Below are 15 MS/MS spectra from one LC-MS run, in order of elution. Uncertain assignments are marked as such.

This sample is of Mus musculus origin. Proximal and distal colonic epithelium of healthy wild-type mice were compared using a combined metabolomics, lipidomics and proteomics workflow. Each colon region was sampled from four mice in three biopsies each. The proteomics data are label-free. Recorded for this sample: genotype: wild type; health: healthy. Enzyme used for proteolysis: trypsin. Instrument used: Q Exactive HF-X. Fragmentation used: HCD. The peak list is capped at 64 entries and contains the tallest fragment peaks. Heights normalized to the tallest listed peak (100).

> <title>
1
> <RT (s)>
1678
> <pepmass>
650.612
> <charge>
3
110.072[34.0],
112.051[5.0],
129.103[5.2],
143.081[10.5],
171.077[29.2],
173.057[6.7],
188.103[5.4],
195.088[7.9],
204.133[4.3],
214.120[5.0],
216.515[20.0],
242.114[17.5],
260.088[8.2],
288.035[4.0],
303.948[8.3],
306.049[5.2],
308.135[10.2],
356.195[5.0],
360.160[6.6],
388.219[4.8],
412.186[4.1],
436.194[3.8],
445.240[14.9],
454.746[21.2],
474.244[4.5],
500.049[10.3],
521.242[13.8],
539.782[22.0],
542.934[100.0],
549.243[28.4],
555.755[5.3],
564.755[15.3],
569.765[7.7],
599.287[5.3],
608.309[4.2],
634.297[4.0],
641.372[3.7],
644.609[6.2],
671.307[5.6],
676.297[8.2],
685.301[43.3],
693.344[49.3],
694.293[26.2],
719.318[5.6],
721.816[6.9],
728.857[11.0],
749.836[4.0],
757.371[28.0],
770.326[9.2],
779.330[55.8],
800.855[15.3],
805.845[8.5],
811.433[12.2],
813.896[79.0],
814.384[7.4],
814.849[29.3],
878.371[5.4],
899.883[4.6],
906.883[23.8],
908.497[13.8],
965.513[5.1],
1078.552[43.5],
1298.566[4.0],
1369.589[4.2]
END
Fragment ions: 110.072: imm. H, 195.088: b2, 474.244: y5, 569.765: y10^2, 634.297: y11^2, 644.609: p-18^3, 878.371: y15^2, 906.883: y16^2
Candidate peptides:
1. HGEETEEERSYEGANGR (prob. 0.90)

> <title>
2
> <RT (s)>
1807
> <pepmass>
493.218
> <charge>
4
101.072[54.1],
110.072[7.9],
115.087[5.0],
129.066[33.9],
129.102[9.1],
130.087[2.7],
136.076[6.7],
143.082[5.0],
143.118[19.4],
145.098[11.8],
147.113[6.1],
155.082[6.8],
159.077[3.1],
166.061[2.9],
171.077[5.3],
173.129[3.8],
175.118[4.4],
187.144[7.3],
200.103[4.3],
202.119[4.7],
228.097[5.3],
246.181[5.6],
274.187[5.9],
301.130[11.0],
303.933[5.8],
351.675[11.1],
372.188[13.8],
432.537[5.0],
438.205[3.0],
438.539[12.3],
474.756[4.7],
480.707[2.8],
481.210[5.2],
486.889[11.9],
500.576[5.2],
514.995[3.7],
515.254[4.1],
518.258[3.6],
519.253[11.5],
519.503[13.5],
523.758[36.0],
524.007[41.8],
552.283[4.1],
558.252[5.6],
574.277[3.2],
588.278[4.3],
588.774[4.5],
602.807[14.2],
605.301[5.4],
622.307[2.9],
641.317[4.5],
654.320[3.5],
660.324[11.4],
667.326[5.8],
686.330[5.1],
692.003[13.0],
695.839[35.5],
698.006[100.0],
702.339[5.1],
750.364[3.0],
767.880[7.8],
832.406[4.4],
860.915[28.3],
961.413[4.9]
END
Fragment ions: 101.072: imm. Q, 110.072: imm. H, 175.118: y1, 274.187: y2, 372.188: y3-17, 518.258: y4
Candidate peptides:
1. VMHTQC[Carbamidomethyl]HSTPDSAEDVR (prob. 0.60)

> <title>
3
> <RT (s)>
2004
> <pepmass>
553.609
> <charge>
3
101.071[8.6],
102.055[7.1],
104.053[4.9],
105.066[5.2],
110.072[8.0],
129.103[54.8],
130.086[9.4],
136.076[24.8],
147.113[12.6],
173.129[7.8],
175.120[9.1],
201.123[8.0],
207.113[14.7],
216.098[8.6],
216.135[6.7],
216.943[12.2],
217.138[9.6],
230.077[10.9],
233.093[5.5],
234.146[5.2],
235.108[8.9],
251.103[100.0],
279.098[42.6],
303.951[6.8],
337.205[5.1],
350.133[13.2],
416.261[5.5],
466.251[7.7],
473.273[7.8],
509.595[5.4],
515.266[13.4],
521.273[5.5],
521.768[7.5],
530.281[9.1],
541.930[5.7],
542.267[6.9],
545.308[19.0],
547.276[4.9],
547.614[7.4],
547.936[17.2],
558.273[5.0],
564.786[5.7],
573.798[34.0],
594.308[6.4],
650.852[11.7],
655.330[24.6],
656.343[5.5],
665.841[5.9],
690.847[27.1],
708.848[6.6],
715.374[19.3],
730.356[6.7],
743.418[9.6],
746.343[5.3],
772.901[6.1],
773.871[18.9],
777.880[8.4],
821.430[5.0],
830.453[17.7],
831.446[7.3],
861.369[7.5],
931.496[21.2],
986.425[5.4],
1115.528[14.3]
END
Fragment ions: 101.071: imm. Q, 102.055: imm. E, 175.120: y1, 230.077: b2, 337.205: y5^2, 416.261: y3, 515.266: y12^3, 545.308: y4, 547.614: p-18^3, 547.936: p-17^3, 594.308: y9^2, 650.852: y10^2, 715.374: y11^2, 986.425: b8
Candidate peptides:
1. DNELRENDKEQLR (prob. 0.90)
Likely also present: DYAYSQTSGGRPGATK/3 at m/z 553.60, with 147.113: y1, 279.098: b2, 350.133: b3, 473.273: y5, 743.418: y8, 830.453: y9, 931.496: y10

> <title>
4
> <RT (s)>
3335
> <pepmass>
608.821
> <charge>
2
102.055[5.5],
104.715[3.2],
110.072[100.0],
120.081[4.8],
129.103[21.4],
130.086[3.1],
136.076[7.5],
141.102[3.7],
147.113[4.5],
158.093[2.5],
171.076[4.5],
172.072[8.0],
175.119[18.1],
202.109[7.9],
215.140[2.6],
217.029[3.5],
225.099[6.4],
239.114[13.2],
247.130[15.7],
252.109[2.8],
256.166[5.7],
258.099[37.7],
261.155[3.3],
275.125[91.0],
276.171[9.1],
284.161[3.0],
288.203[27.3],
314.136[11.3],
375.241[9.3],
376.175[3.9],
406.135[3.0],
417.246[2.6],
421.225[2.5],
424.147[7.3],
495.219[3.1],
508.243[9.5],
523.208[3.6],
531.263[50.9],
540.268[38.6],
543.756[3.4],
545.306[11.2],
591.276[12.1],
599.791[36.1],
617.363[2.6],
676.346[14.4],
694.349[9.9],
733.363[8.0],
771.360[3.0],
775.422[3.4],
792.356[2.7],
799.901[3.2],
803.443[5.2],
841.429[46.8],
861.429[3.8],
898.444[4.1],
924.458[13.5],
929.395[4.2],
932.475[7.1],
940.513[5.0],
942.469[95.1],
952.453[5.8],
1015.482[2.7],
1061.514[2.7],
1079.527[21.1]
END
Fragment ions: 102.055: imm. E, 129.103: y1-18, 130.086: y1-17, 147.113: y1, 172.072: b2, 261.155: y2, 617.363: y5, 803.443: y6
Candidate peptides:
1. GNLEWLDKNK (prob. 0.90)

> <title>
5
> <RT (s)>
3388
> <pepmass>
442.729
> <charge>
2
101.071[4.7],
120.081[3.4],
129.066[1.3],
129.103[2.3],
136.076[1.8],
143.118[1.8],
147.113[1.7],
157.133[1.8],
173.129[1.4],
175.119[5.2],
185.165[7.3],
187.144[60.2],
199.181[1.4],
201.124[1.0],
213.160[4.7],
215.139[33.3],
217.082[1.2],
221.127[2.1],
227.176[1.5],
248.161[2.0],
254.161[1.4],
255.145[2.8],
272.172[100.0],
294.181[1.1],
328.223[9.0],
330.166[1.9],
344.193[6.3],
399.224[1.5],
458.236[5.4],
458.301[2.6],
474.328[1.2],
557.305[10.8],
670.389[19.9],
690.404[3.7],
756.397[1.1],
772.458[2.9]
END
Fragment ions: 101.071: a2, 120.081: imm. F, 129.066: b2, 129.103: y1-18, 136.076: imm. Y, 147.113: y1, 294.181: y2, 756.397: y6
Candidate peptides:
1. GAAYEVFK (prob. 0.85)
Likely also present: TLLVADPR/2 at m/z 442.76, with 175.119: y1, 215.139: b2, 272.172: y2, 328.223: b3, 458.236: y4, 557.305: y5, 670.389: y6

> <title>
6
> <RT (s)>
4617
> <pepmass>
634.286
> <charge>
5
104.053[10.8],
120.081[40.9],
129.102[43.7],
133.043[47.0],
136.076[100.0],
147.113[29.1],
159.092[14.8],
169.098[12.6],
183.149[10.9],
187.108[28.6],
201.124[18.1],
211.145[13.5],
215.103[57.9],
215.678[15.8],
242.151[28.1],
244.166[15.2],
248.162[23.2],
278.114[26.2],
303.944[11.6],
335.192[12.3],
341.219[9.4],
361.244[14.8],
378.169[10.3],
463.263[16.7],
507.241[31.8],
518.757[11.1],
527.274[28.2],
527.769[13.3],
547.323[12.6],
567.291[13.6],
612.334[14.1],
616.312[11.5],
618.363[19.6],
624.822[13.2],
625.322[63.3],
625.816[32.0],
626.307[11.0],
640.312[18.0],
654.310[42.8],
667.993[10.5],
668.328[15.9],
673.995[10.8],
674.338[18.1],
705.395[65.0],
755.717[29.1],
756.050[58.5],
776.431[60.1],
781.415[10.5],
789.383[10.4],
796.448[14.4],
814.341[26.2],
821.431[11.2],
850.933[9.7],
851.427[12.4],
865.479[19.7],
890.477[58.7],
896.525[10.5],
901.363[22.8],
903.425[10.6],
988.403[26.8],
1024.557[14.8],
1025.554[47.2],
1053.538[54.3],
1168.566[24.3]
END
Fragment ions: 104.053: imm. M, 120.081: imm. F, 129.102: y1-18, 133.043: imm. C(cam), 136.076: imm. Y, 147.113: y1, 159.092: y3-18^2, 183.149: a2, 211.145: b2, 248.162: y2, 335.192: y3, 507.241: y5, 640.312: b16^3, 654.310: y6, 673.995: b17^3, 814.341: y7, 901.363: y8, 988.403: y9
Candidate peptides:
1. LPMPYLKDELHHSGWNTC[Carbamidomethyl]SSC[Carbamidomethyl]FGDSTK (prob. 0.90)

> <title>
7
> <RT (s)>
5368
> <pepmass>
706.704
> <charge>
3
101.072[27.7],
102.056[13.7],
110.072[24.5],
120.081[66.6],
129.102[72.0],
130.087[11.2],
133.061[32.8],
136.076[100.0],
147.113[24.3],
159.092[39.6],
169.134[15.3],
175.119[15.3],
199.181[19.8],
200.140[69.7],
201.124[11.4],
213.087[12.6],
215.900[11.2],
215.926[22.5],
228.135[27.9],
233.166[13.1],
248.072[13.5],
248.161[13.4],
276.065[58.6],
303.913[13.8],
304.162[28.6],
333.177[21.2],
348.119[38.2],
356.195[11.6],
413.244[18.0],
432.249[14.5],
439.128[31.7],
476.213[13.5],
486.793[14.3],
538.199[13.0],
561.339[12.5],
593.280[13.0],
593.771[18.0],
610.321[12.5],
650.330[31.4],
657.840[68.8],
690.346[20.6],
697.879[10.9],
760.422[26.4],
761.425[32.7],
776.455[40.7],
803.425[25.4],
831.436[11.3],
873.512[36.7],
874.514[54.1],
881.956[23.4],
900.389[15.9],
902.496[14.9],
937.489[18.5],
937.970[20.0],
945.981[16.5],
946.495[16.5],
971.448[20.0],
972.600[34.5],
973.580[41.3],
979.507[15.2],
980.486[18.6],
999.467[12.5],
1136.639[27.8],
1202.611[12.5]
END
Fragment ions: 101.072: imm. Q, 102.056: imm. E, 129.102: y1-18, 130.087: y1-17, 147.113: y1, 159.092: imm. W, 200.140: a2, 228.135: b2, 248.161: y2, 356.195: b3, 486.793: y9^2, 776.455: y7, 831.436: y14^2, 881.956: y15^2, 937.489: y16-17^2, 945.981: y16^2, 999.467: b8-18
Candidate peptides:
1. NLQTWMKDEPVSTNLLTK (prob. 0.90)
Likely also present: DC[Carbamidomethyl]YVLSQLVGEK/2 at m/z 705.85, with 276.065: b2, 333.177: y3, 432.249: y4, 439.128: b3, 538.199: b4, 760.422: y7, 873.512: y8

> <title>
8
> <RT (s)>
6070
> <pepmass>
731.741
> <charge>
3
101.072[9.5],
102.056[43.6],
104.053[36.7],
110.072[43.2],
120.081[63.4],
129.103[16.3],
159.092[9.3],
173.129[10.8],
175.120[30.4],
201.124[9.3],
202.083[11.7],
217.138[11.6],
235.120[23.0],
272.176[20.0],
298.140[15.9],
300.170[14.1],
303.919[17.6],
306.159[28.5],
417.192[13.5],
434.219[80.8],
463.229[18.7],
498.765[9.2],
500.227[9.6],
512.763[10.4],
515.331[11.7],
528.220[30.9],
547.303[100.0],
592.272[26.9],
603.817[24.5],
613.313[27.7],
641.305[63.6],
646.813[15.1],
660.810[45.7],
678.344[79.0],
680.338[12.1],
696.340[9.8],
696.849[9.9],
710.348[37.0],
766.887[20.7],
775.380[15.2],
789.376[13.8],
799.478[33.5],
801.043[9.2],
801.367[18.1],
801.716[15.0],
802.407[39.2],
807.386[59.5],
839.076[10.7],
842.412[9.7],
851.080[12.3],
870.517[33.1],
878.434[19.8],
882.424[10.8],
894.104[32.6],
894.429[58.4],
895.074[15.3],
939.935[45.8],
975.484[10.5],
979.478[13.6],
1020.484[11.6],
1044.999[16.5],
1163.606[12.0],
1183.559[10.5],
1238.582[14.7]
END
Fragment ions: 101.072: imm. Q, 175.120: y1, 202.083: b2, 463.229: b9^2, 512.763: b10^2, 515.331: y5, 603.817: b12-18^2, 799.478: y8, 870.517: y9
Candidate peptides:
1. NSAGDPQRVVVTVAGQVVGLAR (prob. 0.90)
Likely also present: FGGEHIPNSPFHVLAC[Carbamidomethyl]DPLPHVEEPAEMLQMR/5 at m/z 731.75, with 306.159: y2, 434.219: y3, 528.220: b5, 547.303: y4, 641.305: b6, 678.344: y5, 807.386: y6, 975.484: y8, 1183.559: b11

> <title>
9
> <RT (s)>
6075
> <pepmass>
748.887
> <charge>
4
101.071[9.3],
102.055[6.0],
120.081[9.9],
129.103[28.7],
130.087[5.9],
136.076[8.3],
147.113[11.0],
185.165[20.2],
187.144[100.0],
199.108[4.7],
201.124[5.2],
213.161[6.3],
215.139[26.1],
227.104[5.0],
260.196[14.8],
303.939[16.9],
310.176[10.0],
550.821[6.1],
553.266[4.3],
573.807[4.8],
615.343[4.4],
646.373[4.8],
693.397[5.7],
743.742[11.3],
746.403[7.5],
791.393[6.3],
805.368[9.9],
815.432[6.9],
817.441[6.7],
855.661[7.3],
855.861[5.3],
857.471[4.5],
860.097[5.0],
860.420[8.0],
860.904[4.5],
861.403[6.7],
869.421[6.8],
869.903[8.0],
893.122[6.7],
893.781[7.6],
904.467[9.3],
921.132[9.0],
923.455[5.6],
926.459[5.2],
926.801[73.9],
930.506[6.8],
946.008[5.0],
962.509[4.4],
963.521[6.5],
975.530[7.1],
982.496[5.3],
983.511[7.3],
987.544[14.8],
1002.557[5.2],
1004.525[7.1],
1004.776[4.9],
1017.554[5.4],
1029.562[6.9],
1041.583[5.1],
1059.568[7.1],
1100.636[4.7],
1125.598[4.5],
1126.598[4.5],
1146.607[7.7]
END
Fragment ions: 101.071: imm. Q, 102.055: imm. E, 129.103: y1-18, 130.087: y1-17, 136.076: imm. Y, 147.113: y1, 187.144: a2, 201.124: TV internal, 215.139: b2, 310.176: y2, 553.266: y4, 805.368: y13^2, 860.097: y21^3, 893.122: y22^3, 923.455: y7, 926.801: y23^3, 982.496: y16^2, 1029.562: b9, 1125.598: b10-17, 1126.598: b10-17+i
Candidate peptides:
1. TITVTRLEDLLQDAQDEKEQLNEYK (prob. 0.90)
Likely also present: KNIC[Carbamidomethyl]QFLIEIGLAKDDQLK/3 at m/z 749.41, with 260.196: y2, 746.403: y6, 791.393: b6, 817.441: y7, 987.544: y9, 1017.554: b8, 1100.636: y10, 1146.607: b9

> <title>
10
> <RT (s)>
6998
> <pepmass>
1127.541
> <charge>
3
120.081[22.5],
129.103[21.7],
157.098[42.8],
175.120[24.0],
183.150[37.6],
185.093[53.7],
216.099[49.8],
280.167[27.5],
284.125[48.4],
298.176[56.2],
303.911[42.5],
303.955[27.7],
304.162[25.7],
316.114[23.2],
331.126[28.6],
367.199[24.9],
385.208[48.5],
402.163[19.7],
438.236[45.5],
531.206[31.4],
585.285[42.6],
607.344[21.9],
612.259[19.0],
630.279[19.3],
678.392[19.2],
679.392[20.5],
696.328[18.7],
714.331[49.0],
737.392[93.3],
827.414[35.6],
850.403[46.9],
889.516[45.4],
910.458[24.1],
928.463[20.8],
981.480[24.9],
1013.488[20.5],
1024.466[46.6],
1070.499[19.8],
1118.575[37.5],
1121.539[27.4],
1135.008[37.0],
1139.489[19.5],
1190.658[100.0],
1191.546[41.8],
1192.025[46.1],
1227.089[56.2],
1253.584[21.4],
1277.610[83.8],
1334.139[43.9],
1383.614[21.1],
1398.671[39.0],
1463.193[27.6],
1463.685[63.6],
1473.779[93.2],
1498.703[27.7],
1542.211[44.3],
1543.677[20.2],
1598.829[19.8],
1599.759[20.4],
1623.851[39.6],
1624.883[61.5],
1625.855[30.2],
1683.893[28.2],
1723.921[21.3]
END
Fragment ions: 120.081: imm. F, 157.098: a2, 175.120: y1, 185.093: b2, 280.167: b3-18, 298.176: b3, 304.162: y2, 367.199: b4-18, 385.208: b4, 438.236: b5-18, 585.285: b6, 696.328: b7-18, 714.331: b7, 827.414: b8, 910.458: b9-18, 928.463: b9, 981.480: b10-18, 1024.466: y8, 1070.499: y18^2, 1121.539: b21^2, 1135.008: y19^2, 1139.489: y9, 1191.546: y20^2, 1227.089: y21^2, 1277.610: y22^2, 1334.139: y23^2, 1383.614: y11, 1398.671: y24^2, 1463.193: y25^2, 1463.685: y25^2+i, 1498.703: y26^2, 1542.211: y27^2
Candidate peptides:
1. SPLSAEELTAIEDEGVLDKMLDQTTNFEER (prob. 0.99)
Likely also present: SQDAEVGDGTTSVTLLAAEFLK/2 at m/z 1126.57, with 216.099: b2, 331.126: b3, 402.163: b4, 531.206: b5, 607.344: y5

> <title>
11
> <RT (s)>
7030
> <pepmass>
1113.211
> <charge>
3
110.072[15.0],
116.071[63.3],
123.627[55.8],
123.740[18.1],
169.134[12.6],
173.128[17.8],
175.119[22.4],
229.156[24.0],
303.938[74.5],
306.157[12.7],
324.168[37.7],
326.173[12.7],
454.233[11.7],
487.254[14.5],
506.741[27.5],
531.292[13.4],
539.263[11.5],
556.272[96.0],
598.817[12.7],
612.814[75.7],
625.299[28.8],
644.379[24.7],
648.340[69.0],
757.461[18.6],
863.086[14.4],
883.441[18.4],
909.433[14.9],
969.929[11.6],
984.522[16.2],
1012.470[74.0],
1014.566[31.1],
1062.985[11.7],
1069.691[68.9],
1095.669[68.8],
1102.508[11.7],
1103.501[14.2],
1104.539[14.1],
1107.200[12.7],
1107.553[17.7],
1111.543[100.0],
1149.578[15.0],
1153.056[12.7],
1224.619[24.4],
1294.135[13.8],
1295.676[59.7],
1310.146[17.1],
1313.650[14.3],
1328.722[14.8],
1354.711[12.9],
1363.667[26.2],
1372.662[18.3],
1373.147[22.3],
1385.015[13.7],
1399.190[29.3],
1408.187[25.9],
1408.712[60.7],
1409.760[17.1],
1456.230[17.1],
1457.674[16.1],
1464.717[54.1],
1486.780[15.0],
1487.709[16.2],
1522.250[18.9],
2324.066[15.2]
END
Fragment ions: 110.072: imm. H, 173.128: a2, 175.119: y1, 531.292: y4, 644.379: y5, 757.461: y6, 969.929: b16^2, 1014.566: y8, 1102.508: b9, 1107.200: p-18^3, 1107.553: p-17^3, 1310.146: y22^2, 1328.722: y11, 1486.780: y13, 2324.066: b20
Candidate peptides:
1. SIIFEEHMDKINSC[Carbamidomethyl]FSANTVEQIIENLR (prob. 0.90)

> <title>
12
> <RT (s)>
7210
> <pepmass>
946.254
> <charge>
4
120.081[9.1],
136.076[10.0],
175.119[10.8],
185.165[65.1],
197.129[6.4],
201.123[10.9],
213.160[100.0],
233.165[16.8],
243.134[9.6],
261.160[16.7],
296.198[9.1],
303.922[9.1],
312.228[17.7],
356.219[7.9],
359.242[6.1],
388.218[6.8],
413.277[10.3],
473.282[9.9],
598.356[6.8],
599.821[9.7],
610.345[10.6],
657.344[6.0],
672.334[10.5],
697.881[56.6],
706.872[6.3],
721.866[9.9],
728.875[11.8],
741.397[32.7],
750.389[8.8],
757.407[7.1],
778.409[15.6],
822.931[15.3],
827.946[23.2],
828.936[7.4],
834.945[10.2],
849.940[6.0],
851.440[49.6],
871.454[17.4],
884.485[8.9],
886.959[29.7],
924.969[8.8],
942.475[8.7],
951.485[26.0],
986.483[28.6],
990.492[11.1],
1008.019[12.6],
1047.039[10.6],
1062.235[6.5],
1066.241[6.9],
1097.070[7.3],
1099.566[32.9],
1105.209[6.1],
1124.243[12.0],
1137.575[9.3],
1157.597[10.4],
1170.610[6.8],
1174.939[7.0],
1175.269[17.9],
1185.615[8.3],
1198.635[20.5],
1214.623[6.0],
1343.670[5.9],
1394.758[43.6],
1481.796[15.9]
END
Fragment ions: 120.081: imm. F, 136.076: imm. Y, 175.119: y1, 185.165: a2, 197.129: PV internal, 201.123: VT internal, 213.160: b2, 243.134: LE internal, 296.198: PVV internal, 312.228: b3, 356.219: LEL internal, 359.242: y3, 413.277: b4, 473.282: y4, 598.356: b7, 599.821: y10^2, 610.345: y5, 657.344: b14^2, 697.881: y12^2, 741.397: y13^2, 757.407: y6, 822.931: y14^2, 827.946: b17^2, 851.440: y15^2, 871.454: y7, 884.485: b18^2, 886.959: y16^2, 942.475: y17-18^2, 951.485: y17^2, 986.483: y8, 1008.019: y18^2, 1099.566: y9, 1157.597: y33^3, 1198.635: y10, 1394.758: y12, 1481.796: y13
Candidate peptides:
1. VLVTGGAGYIGSHTVLELLEAGYSPVVIDNFHNAIR (prob. 0.99)

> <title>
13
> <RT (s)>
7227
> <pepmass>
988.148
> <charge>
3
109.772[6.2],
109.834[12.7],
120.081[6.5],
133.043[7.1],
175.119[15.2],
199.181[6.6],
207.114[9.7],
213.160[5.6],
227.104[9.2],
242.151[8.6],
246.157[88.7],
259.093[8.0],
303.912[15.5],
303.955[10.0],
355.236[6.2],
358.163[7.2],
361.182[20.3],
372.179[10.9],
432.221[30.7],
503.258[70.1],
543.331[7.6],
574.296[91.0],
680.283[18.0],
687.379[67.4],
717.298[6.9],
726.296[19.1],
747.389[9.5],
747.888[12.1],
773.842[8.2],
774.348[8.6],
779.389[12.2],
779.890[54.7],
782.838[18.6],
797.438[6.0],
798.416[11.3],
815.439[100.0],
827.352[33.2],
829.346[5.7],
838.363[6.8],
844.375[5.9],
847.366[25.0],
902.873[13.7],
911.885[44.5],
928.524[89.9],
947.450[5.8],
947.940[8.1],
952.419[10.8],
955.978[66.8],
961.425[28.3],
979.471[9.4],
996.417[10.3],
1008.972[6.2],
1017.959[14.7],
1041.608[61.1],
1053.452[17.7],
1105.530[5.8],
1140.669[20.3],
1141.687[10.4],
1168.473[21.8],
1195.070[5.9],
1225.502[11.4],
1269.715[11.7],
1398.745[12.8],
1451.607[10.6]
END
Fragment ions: 120.081: imm. F, 133.043: imm. C(cam), 175.119: y1, 207.114: a2, 213.160: VL internal, 227.104: PE internal, 242.151: IQ internal, 246.157: y2, 259.093: EE internal, 355.236: LIQ internal, 358.163: EEV internal, 361.182: y3, 372.179: ELE internal, 432.221: y4, 503.258: y5, 574.296: y6, 680.283: b5, 687.379: y7, 717.298: b12-18^2, 726.296: b12^2, 773.842: b13-18^2, 774.348: b13-18^2+i, 782.838: b13^2, 797.438: y8-18, 798.416: y8-17, 815.439: y8, 827.352: b6, 838.363: b14-18^2, 847.366: b14^2, 902.873: b15-18^2, 911.885: b15^2, 928.524: y9, 952.419: b16-18^2, 961.425: b16^2, 1017.959: b17^2, 1041.608: y10, 1053.452: b8, 1140.669: y11, 1168.473: b9, 1195.070: b20^2, 1225.502: b10, 1269.715: y12, 1398.745: y13, 1451.607: b12
Candidate peptides:
1. SFC[Carbamidomethyl]ERFPEDGPELEEVLIQLAAADAR (prob. 0.99)

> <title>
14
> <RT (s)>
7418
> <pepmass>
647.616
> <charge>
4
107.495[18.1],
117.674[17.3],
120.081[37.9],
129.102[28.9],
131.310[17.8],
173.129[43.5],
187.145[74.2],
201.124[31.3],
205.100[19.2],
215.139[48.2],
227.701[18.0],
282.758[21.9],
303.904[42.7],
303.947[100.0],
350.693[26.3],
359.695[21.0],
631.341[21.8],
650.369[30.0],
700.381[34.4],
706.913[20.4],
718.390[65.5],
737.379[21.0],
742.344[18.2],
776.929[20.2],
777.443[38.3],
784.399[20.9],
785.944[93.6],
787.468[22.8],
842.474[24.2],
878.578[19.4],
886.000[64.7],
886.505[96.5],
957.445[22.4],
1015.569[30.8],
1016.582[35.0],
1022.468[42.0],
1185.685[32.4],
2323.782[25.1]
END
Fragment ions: 120.081: imm. F, 173.129: SI-28 internal, 187.145: TI-28 internal, 201.124: SI internal, 215.139: TI internal, 350.693: b6-18^2, 359.695: b6^2, 650.369: y11^2, 700.381: b6-18, 706.913: y12^2, 718.390: b6, 776.929: y14-18^2, 777.443: y14-17^2, 785.944: y14^2, 787.468: y6, 842.474: y15^2, 886.000: y16^2, 886.505: y16^2+i, 1015.569: y8, 1185.685: y10
Candidate peptides:
1. KQFINSVSIGTINGLLDELLEKR (prob. 0.90)

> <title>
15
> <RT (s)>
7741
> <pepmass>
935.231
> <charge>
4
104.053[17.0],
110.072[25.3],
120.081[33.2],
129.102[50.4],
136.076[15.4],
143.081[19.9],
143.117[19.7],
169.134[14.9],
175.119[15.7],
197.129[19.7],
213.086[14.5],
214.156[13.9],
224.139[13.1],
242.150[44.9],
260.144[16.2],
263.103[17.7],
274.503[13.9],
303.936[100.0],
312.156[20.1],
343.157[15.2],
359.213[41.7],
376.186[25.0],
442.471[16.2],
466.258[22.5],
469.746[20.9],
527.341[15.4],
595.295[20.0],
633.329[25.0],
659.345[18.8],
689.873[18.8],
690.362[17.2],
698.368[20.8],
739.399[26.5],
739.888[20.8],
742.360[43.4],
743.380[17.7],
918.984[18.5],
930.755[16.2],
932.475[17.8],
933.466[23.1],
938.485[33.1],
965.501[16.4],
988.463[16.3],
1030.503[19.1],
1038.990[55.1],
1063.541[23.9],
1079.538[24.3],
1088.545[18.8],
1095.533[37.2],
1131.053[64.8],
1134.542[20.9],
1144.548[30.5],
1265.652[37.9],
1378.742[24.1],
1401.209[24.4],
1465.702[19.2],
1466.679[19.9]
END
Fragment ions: 104.053: imm. M, 110.072: imm. H, 120.081: imm. F, 169.134: PV-28 internal, 175.119: y1, 197.129: PV internal, 263.103: b2, 376.186: b3, 469.746: y8^2, 595.295: y5, 633.329: b12^2, 689.873: b13^2, 739.399: b14^2, 742.360: y6, 938.485: y8, 988.463: y18^2, 1038.990: y19^2, 1088.545: y31^3, 1095.533: y20^2, 1131.053: y21^2, 1265.652: b12, 1378.742: b13, 1465.702: y14
Candidate peptides:
1. DFLVGPHISLADLVAITELMHPVGGGC[Carbamidomethyl]PVFEGHPR (prob. 0.90)